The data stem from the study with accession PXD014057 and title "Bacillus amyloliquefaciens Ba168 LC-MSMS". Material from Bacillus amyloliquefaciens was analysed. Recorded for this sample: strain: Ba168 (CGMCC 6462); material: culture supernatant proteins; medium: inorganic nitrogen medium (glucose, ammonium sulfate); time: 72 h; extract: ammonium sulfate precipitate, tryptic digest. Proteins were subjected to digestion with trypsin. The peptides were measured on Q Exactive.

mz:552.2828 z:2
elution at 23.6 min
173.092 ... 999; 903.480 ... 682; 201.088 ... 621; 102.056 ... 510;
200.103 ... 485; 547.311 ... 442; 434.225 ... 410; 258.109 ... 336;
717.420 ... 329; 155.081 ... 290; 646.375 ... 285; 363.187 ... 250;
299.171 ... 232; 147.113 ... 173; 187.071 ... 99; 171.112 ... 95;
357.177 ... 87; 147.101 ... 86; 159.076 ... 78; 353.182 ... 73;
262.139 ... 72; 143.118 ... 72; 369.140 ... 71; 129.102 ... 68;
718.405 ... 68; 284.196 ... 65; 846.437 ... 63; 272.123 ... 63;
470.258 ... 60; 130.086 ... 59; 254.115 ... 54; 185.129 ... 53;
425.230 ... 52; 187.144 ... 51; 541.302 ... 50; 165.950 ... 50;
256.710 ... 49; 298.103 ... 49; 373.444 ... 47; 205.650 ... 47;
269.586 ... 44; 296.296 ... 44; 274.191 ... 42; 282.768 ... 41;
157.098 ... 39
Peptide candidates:
  AEGEAVIATDK (0.99)
Mods: none; Molecular formula: C46H78N12O19; Theoretical neutral mass: 1102.5506 Da; Precursor error: +0.4 ppm; Intensity explained: 74%; Cleavages seen: 9 of 10; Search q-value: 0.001; Precursor neutral mass: 1102.551 Da; Order not shown by the fragments: A1-E2
Fragment annotation: 147.113 [y1], 262.139 [y2], 363.187 [y3], 434.225 [y4], 547.311 [y5], 646.375 [y6], 717.420 [y7], 903.480 [y9], 201.088 [b2], 258.109 [b3], 129.102 [y1-H2O], 130.086 [y1-NH3], 369.140 [b4-H2O], 173.092 [a2], 143.118 [internal AV-CO], 159.076 [internal EG-CO], 171.112 [internal AV], 185.129 [internal IA], 187.071 [internal EG], 284.196 [internal AVI], 357.177 [internal GEAV], 102.056 [imm E]